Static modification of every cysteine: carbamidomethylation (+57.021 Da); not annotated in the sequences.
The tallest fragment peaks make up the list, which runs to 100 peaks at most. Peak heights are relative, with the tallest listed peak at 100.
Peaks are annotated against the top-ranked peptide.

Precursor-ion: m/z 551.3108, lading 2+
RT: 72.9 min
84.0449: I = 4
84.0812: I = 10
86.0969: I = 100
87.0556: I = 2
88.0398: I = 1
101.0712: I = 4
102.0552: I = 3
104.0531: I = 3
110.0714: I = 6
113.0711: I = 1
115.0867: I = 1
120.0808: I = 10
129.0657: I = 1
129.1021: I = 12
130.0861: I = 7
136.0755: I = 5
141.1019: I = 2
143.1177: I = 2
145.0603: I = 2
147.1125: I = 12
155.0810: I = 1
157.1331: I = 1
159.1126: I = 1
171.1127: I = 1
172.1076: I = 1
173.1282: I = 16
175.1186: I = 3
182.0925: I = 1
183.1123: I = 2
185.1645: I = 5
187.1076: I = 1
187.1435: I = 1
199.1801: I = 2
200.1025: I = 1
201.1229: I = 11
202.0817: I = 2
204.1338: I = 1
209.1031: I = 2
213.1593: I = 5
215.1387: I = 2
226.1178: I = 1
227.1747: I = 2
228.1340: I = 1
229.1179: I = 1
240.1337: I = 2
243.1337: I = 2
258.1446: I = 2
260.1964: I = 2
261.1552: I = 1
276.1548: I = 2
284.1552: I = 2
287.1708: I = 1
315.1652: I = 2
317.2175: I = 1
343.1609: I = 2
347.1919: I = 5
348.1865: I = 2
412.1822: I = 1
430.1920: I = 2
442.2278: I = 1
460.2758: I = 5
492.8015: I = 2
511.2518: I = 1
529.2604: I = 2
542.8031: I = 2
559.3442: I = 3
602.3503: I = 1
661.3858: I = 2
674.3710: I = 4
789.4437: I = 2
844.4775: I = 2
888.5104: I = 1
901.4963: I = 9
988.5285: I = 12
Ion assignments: y1 at 147.1125; y2 at 276.1548; y3 at 347.1919; y4 at 460.2758; y5 at 559.3442; y6 at 674.3710; y8 at 844.4775; y9 at 901.4963; y10 at 988.5285; b2 at 201.1229; b3 at 258.1446; b4 at 315.1652; y1-H2O at 129.1021; y1-NH3 at 130.0861; b2-H2O at 183.1123; b3-H2O at 240.1337; a2 at 173.1282; a4 at 287.1708; internal GL-CO at 143.1177; internal SG at 145.0603; internal GL at 171.1127; internal VL-CO at 185.1645; internal SGG at 202.0817; internal VL at 213.1593; internal GGL at 228.1340; internal LD at 229.1179; internal GGLD at 343.1609; Imm-E-H2O at 84.0449; Imm-K-NH3 at 84.0812; Imm-L/I at 86.0969; Imm-D at 88.0398; Imm-E at 102.0552
Top hit: ISGGLDVLAEK
Reliability: confident
Calculated mass: 1100.6077 Da
Precursor error: -0.6 ppm
Bond coverage: 10 of 10
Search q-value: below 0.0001
From protein: Acidic leucine-rich nuclear phosphoprotein 32 family member (ANP32B, A0A671WNV3)
Residues: 77-87
Taxon: Sparus aurata
Observed mass: 1100.607 Da

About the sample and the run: The origin of the sample is Sparus aurata. Proteins were cut into peptides with trypsin. Spectra were acquired on Q Exactive.